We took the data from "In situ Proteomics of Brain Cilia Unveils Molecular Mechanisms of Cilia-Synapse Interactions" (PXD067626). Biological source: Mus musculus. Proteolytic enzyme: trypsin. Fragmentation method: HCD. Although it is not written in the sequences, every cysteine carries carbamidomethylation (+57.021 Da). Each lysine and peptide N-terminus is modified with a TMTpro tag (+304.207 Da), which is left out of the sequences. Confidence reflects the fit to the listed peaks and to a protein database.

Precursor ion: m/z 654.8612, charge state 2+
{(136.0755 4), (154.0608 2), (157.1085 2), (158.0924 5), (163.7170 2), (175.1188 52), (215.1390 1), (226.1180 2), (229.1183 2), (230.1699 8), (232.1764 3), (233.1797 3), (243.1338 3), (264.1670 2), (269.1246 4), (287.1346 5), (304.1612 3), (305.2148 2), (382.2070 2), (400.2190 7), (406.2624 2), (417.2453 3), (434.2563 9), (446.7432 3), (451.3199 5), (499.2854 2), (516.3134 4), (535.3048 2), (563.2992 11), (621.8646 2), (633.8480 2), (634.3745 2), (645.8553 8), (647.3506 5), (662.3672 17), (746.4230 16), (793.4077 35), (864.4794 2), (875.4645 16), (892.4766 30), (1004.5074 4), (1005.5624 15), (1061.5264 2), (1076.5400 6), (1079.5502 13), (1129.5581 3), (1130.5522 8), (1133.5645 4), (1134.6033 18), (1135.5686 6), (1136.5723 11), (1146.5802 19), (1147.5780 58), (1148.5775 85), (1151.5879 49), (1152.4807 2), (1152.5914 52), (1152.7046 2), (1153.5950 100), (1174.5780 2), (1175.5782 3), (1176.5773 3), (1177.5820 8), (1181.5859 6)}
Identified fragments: {"y1 +R": 175.1188, "y2 +E": 304.1612, "y3 +L": 417.2453, "y4 +V": 516.3134, "y5 +M": 647.3506, "y6 +V": 746.4230, "y7 +E": 875.4645, "b1 +E": 434.2563, "b2 +E": 563.2992, "b3 +V": 662.3672, "b4 +M": 793.4077, "b5 +V": 892.4766, "b6 +L": 1005.5624, "b7 +E": 1134.6033, "y1-H2O": 157.1085, "y1-NH3": 158.0924, "y2-NH3": 287.1346, "y3-NH3": 400.2190, "y4-NH3": 499.2854, "a1": 406.2624, "a2": 535.3048, "a3": 634.3745, "a5": 864.4794, "parent-H2O²⁺": 645.8553, "tag ion": 305.2148}
Assignment: EEVMVLER
How sure: 99%
Modifications: only the fixed ones | Chemical formula: C50[13C]7H98N12[15N]2O18S | Calculated mass: 1307.7080 Da | Precursor error: -0.1 ppm | Share of listed intensity explained: 36% | Bond coverage: 7 of 7 | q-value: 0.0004 | Protein: Cyclin-K (Ccnk, O88874) | Taxon: Mus musculus | Measured neutral mass: 1307.708 Da | Order taken from the database: none